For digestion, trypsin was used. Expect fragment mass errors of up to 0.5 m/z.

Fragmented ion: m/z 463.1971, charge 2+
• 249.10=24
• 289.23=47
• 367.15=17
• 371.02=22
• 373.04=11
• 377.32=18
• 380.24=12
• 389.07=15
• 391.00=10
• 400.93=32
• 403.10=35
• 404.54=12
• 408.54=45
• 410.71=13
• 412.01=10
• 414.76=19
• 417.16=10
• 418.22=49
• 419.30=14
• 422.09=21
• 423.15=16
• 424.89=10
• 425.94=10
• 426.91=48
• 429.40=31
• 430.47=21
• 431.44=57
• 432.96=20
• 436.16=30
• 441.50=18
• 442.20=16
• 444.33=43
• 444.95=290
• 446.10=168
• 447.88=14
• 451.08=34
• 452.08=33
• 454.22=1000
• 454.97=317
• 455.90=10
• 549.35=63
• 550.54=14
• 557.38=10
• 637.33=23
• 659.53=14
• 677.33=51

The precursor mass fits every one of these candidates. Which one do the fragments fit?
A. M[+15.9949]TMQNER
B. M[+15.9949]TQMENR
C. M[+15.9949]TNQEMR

B - M[+15.9949]TQMENR.

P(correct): 98%
Annotation:
ion	m/z
y2	289.23
y3	418.22
y4	549.35
y5	677.33
b2	249.10
b5	637.33
precursor-18^2	454.22
y3 M+1	419.30
y4 M+1	550.54